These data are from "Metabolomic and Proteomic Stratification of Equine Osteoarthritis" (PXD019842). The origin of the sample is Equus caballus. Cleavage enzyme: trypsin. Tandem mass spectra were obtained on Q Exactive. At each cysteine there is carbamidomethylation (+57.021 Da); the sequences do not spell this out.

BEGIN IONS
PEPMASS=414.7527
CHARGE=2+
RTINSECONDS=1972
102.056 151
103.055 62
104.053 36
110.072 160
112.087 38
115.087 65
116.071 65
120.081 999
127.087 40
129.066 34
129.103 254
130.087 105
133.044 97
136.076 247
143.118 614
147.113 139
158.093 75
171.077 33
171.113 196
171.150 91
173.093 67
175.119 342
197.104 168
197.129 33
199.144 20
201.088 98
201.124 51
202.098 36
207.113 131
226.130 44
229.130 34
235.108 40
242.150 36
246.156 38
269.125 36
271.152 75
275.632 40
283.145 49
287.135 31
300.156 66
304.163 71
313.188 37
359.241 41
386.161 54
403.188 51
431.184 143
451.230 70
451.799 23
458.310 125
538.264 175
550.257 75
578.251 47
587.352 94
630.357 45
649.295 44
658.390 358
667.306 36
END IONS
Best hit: AVAEVLAR
Assignment confidence: 99%
Elemental formula: C36H65N11O11
Error: +5.2 ppm
Explained intensity: 34%
Organism: Equus caballus
Residues whose order the peaks leave open: A1-V2
Fragment ions: 175.119 -> y1 | 246.156 -> y2 | 359.241 -> y3 | 458.310 -> y4 | 587.352 -> y5 | 658.390 -> y6 | 171.113 -> b2 | 242.150 -> b3 | 158.093 -> y1-NH3 | 229.130 -> y2-NH3 | 143.118 -> a2 | 300.156 -> int. VAE | 102.056 -> Imm-E | 112.087 -> Imm-R-NH3